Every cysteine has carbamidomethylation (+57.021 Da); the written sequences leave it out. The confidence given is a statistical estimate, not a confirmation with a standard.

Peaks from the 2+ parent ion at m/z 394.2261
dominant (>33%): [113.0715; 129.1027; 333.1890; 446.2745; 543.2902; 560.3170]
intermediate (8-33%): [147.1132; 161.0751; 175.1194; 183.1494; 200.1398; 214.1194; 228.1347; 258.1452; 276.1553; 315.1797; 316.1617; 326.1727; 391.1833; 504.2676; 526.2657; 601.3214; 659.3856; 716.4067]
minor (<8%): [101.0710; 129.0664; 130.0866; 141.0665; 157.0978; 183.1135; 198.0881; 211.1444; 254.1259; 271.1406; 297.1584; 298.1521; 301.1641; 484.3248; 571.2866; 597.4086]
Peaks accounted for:
y1 +R 175.1194
y3 +GT 333.1890
y4 +L 446.2745
y5 +N 560.3170
y6 +V 659.3856
y7 +G 716.4067
b2 +AG 129.0664
b3 +V 228.1347
y3-H2O 315.1797
y3-NH3 316.1617
y5-NH3 543.2902
a2 101.0710
a3 200.1398
int(GV-CO) 129.1027
int(GV) 157.0978
int(VN) 214.1194
int(GVN) 271.1406
Rank 1: AGVNLGTR
Conf.: firm
Modified residues: none
Elemental formula: C32H58N12O11
Calculated monoisotopic mass: 786.4348 Da
Backbone bonds with an ion: 6 of 7
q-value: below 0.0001
From protein: Phosphopentomutase (deoB, A0AAE6M909)
Residues the ladder does not order: G6-T7

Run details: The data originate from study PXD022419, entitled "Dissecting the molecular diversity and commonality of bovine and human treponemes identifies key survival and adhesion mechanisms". The sample: material: cell pellet. The digesting enzyme was trypsin. The mass spectrometer was Q Exactive.